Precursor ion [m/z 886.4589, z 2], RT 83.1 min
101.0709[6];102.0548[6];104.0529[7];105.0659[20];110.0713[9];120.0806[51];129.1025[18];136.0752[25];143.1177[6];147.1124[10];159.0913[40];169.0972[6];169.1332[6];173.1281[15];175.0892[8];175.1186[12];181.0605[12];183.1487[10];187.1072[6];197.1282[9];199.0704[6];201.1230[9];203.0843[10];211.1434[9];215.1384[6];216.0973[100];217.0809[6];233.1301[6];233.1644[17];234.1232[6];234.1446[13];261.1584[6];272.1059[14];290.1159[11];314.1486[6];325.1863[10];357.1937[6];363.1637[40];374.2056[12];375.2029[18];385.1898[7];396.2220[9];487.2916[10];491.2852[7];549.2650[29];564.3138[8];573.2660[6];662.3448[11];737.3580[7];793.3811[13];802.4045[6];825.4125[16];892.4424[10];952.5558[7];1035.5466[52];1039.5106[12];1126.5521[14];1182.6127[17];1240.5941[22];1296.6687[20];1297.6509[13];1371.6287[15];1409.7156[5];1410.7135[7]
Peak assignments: y1 = 147.1124; y2 = 234.1446; y4 = 549.2650; y5 = 662.3448; y6 = 825.4125; y8 = 1035.5466; y9 = 1182.6127; y10 = 1296.6687; b2 = 216.0973; b3 = 363.1637; b6 = 737.3580; b11 = 1409.7156; y1-H2O = 129.1025; b2-NH3 = 199.0704; b5-NH3 = 573.2660; internal-PI-CO = 183.1487; internal-PI = 211.1434; internal-ES = 217.0809; internal-FI-CO = 233.1644; internal-FI = 261.1584; internal-PIY = 374.2056; internal-FIN = 375.2029; internal-PIYL = 487.2916; imm(Q) = 101.0709; imm(E) = 102.0548; imm(F) = 120.0806; imm(Y) = 136.0752; imm(W) = 159.0913; b11 iso1 = 1410.7135
Assignment: SQFINFPIYLWESK, probability 0.99
Mods: none | Formula: C87H122N18O22 | Calculated monoisotopic mass: 1770.8981 Da | Cleavages seen: 11 of 13 | Termini: one end was not made by the enzyme

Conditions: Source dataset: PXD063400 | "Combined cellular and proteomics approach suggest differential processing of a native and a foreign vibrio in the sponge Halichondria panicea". Sponge cells dissociated in Ca/Mg-free seawater with EDTA, lysed in urea/Triton buffer, SP3 clean-up, reduction/alkylation, trypsin/Lys-C digestion, C18 tip desalting; label-free LC-MS/MS on Q Exactive Plus, data-dependent acquisition. The sample: organism: Halichondria panicea; material: dissociated sponge cells. Protease used: trypsin. The mass spectrometer used was Q Exactive Plus, with HCD as the fragmentation method.